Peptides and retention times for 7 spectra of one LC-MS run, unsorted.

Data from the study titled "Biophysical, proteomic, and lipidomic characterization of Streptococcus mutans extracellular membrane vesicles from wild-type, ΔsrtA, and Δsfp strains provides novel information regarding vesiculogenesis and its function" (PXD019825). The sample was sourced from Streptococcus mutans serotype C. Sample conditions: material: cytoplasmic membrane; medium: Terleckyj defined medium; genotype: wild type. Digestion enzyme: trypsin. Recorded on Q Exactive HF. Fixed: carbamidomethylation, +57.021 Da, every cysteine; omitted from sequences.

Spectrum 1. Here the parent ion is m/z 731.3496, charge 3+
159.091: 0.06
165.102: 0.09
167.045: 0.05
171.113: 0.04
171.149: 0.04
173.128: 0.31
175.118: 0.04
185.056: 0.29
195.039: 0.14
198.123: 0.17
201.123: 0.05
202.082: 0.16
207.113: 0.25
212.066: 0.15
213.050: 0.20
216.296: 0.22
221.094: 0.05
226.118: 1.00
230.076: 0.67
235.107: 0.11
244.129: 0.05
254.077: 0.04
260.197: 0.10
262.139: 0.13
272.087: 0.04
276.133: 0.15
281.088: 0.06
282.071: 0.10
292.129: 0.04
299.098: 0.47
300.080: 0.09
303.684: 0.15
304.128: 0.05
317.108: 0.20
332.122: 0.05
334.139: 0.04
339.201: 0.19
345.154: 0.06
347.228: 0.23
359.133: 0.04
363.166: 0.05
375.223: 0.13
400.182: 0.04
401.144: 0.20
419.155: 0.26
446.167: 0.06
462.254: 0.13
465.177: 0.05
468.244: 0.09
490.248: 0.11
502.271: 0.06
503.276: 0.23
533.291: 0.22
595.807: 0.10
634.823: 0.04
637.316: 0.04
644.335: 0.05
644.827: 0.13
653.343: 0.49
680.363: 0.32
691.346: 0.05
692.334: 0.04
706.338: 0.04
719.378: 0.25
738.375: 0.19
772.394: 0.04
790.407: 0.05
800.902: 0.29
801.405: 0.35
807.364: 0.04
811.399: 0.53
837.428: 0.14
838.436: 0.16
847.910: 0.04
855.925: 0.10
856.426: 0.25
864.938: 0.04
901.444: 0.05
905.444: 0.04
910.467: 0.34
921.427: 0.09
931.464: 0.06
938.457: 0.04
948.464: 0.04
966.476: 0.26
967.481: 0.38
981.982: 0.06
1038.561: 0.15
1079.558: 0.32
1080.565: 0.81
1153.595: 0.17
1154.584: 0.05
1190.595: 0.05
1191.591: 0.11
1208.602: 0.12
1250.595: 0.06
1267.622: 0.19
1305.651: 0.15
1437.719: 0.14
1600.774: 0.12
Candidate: DNSFQYGLNDKVMFADSIK
Confidence: confident
Peak labels:
230.076 b2
811.399 y7
299.098 b3-H2O
801.405 y14^2+i
910.467 y8
680.363 y6
800.902 y14^2
719.378 y13^2
856.426 y15-NH3^2
347.228 y3
533.291 y5
317.108 b3
213.050 b2-NH3
1267.622 y11
1153.595 y10
202.082 a2
1038.561 y9
212.066 b2-H2O
1437.719 y13
462.254 y4
855.925 y15-H2O^2
260.197 y2
300.080 b3-NH3
981.982 y17^2
1250.595 y11-NH3
345.154 internal SFQ-H2O
446.167 b4-H2O
363.166 internal SFQ
465.177 internal MFAD
400.182 internal GLND
864.938 y15^2
938.457 y16^2
334.139 internal FAD
Probably mixed in: GVPQIEVTFDIDK [z=2] - y2 262.139, y3 375.223, y4 490.248, y5 637.316, y7 837.428, y8 966.476, y9 1079.558
RT (min): 87.2

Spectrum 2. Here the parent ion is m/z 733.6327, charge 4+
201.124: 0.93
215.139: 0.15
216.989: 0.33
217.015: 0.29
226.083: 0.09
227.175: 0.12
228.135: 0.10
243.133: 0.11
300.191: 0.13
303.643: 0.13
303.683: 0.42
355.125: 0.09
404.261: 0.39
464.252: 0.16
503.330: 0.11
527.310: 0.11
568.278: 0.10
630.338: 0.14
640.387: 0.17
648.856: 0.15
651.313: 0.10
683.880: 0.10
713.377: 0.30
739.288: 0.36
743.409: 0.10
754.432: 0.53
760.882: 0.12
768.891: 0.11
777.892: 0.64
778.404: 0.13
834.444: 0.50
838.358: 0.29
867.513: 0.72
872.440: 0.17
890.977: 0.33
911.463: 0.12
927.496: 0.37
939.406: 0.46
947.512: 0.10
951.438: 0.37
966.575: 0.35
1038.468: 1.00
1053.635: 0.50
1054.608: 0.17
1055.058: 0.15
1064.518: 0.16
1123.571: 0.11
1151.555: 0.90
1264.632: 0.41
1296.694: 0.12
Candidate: SLVEEEHDVILIEENESVLNHVTKR
Confidence: confident
Peak labels:
1038.468 b9
201.124 b2
1151.555 b10
867.513 y7
777.892 y13^2
754.432 y6
1053.635 y9
834.444 y14^2
939.406 b8
1264.632 b11
404.261 y3
966.575 y8
890.977 y15^2
713.377 y12^2
640.387 y5
215.139 internal IE-CO
648.856 y11^2
300.191 b3
1296.694 y11
227.175 internal IL
527.310 y9^2
243.133 internal IE
503.330 y4
768.891 y13-H2O^2
947.512 y16^2
228.135 internal LN
RT (min): 83.1

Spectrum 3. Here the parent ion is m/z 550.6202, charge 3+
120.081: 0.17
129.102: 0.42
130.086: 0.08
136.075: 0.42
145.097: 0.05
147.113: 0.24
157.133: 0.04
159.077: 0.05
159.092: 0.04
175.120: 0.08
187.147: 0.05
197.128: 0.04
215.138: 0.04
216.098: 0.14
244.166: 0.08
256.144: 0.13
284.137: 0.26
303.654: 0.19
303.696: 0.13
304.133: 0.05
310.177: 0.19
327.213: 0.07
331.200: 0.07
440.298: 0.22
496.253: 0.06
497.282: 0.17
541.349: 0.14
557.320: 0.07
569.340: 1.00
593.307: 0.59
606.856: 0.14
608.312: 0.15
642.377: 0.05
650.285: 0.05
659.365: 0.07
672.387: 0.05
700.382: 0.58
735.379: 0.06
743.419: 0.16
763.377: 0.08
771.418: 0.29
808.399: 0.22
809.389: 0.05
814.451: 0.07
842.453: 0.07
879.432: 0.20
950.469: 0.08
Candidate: RVAIEMAASQPWYK
Confidence: confident
Peak labels:
569.340 b5
593.307 y4
700.382 b6
129.102 y1-H2O
136.075 Y immonium
771.418 b7
284.137 internal PW
147.113 y1
808.399 y6
440.298 b4
879.432 y7
310.177 y2
743.419 a7
541.349 a5
216.098 internal SQ
256.144 internal PW-CO
950.469 y8
130.086 y1-NH3
842.453 b8
327.213 b3
496.253 y3
672.387 a6
159.077 internal AS
159.092 W immonium
RT (min): 59.0

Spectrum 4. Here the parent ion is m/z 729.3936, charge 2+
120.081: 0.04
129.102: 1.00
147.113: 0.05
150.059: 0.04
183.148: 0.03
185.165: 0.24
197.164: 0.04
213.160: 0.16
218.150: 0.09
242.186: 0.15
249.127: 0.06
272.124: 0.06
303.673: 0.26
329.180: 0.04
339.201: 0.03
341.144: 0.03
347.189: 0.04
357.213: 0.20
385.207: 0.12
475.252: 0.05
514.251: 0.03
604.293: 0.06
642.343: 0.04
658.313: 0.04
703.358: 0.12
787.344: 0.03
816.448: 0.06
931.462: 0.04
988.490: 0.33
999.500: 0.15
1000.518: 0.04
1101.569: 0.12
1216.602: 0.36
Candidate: LKDIGDIVEQEAK
Confidence: confident
Peak labels:
129.102 y1-H2O
1216.602 y11
988.490 y9
185.165 internal IV-CO
357.213 b3
213.160 internal IV
242.186 b2
385.207 internal GDIV
703.358 y6
1101.569 y10
218.150 y2
604.293 y5
816.448 y7
475.252 y4
147.113 y1
931.462 y8
642.343 b6
347.189 y3
329.180 y3-H2O
339.201 b3-H2O
RT (min): 53.7

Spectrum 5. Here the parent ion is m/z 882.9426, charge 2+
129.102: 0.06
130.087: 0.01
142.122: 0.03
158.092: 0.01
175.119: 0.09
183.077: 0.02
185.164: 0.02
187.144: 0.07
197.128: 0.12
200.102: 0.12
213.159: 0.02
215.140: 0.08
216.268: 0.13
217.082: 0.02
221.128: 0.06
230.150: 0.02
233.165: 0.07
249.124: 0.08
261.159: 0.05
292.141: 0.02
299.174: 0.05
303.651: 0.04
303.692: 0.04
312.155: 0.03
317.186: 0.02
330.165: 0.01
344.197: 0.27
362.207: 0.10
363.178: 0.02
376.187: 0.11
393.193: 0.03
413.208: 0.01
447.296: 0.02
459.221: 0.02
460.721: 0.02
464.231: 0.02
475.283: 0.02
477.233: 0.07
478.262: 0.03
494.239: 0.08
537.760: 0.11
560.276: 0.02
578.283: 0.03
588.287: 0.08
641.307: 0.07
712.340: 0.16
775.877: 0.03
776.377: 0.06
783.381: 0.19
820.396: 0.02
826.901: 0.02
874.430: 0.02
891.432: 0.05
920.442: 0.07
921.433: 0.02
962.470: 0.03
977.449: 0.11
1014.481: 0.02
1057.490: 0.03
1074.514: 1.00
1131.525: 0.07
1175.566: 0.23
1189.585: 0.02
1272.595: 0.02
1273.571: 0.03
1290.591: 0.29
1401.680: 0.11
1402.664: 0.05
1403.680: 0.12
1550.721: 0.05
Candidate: ITFLDTPGHAAFTSMR
Confidence: confident
Peak labels:
1074.514 y10
1290.591 y12
344.197 b3-H2O
1175.566 y11
783.381 y7
712.340 y6
1403.680 y13
197.128 b2-H2O
977.449 y9
376.187 internal FLD
537.760 y10^2
362.207 b3
175.119 y1
588.287 y11^2
215.140 b2
249.124 internal TF
494.239 y4
920.442 y8
233.165 internal FL-CO
187.144 a2
641.307 y5
477.233 internal TFLD
221.128 internal TF-CO
1550.721 y14
261.159 internal FL
312.155 internal LDT-H2O
1057.490 y10-NH3
1273.571 y12-NH3
393.193 y3
775.877 y14^2
460.721 y8^2
1272.595 y12-H2O
874.430 prec-NH3^2
292.141 internal PGH
363.178 internal PGHA
475.283 b4
447.296 a4
217.082 internal DT
158.092 y1-NH3
330.165 internal LDT
RT (min): 72.8

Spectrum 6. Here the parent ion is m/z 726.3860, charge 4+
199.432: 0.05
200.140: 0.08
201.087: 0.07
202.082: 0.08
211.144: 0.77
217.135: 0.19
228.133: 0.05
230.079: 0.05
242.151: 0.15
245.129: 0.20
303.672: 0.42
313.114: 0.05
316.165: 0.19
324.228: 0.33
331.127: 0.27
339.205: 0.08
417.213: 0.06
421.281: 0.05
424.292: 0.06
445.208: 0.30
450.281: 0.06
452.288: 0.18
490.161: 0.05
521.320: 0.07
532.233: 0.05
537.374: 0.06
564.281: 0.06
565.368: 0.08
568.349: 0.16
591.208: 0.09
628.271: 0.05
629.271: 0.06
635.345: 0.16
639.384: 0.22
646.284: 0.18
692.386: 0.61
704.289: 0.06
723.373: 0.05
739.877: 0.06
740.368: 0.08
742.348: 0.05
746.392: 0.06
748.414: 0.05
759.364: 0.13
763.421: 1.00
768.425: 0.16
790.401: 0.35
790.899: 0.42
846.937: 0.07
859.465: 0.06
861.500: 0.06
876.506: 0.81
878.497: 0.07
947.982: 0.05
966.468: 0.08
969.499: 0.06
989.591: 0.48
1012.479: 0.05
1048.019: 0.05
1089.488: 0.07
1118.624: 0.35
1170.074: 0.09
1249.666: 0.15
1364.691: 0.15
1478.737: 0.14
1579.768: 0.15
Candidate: AGIPILPFAESNITNDMEIIAGNAFRK
Confidence: confident
Peak labels:
763.421 y7
876.506 y8
211.144 internal IP
692.386 y6
989.591 y9
790.899 y14^2+i
1118.624 y10
790.401 y14^2
324.228 internal IPI
445.208 internal PFAE
331.127 internal ESN
639.384 internal PILPFA
245.129 internal PF
217.135 y3-NH3^2
316.165 internal PFA
646.284 internal PFAESN
452.288 b5
568.349 internal PILPF
1249.666 y11
1364.691 y12
1579.768 y14
242.151 b3
1478.737 y13
565.368 b6
202.082 internal SN
200.140 internal NI-CO
339.205 b4
846.937 y15^2
201.087 internal AE
521.320 y4
537.374 a6
450.281 y3
739.877 y13^2
746.392 y7-NH3
424.292 a5
859.465 y8-NH3
228.133 internal NI
490.161 internal NDME
313.114 internal ESN-H2O
230.079 internal ND
421.281 internal PILP
RT (min): 140.7

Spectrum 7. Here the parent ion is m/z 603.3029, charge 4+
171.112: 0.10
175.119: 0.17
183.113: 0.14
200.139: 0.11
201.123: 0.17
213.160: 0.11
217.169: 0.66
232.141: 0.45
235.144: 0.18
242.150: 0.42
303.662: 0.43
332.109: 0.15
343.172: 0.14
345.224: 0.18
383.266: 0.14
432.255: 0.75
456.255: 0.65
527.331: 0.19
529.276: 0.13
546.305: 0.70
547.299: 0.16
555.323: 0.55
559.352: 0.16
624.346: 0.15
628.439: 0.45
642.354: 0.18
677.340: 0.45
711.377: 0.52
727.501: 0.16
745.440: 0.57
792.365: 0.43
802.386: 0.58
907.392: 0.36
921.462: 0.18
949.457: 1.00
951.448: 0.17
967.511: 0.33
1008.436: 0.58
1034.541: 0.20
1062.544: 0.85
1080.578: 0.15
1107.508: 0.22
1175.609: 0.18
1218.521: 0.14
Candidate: RGELVSCFLIQVTDDMNSIGR
Confidence: confident
Peak labels:
949.457 b8
1062.544 b9
432.255 y4
546.305 y5
456.255 b4
802.386 b7
1008.436 y9
555.323 b5
677.340 y6
232.141 y2
792.365 y7
242.150 internal IQ
907.392 y8
1107.508 y10
1034.541 a9
527.331 a5
345.224 y3
1175.609 b10
921.462 a8
642.354 b6
201.123 internal VT
175.119 y1
332.109 internal TDD
624.346 b6-H2O
183.113 internal VT-H2O
343.172 b3
529.276 y5-NH3
213.160 internal LV
171.112 internal IG
RT (min): 124.8